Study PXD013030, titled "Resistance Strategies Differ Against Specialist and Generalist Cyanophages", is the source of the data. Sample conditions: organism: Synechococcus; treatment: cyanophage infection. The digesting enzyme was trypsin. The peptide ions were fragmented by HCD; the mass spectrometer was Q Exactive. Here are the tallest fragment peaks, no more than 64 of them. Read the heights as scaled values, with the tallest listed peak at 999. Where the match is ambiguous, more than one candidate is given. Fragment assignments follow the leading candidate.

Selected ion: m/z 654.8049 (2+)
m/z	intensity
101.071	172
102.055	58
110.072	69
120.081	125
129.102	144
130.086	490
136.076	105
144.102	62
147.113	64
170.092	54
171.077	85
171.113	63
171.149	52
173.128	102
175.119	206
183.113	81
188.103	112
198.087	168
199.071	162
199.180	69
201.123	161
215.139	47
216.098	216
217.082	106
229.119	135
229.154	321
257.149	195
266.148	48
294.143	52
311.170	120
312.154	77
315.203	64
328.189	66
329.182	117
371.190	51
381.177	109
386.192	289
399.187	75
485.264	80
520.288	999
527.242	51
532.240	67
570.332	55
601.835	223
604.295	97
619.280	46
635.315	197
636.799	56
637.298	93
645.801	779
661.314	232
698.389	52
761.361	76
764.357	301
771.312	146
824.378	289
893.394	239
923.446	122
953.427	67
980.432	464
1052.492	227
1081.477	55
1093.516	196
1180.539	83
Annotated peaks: a1 (101.071) | immonium E (102.055) | immonium F (120.081) | SL-CO internal (173.128) | y1 (175.119) | SL-H2O internal (183.113) | a2 (188.103) | b2-H2O (198.087) | b2-NH3 (199.071) | SL internal (201.123) | b2 (216.098) | SE internal (217.082) | b3-H2O (311.170) | b3-NH3 (312.154) | b3 (329.182) | b4-NH3 (399.187) | y4 (520.288) | b5-H2O (527.242) | y5 (635.315) | prec-H2O++ (645.801) | y6 (764.357) | b7-H2O (771.312) | y7 (893.394) | y8 (980.432) | y9 (1093.516) | y10 (1180.539)
Best candidate: QSLSEEDPTFR [99%]
Formula: C55H85N15O22; Calculated monoisotopic mass: 1307.5994 Da; Precursor mass error: -3.1 ppm; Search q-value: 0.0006; Cleavage: one end was not made by the enzyme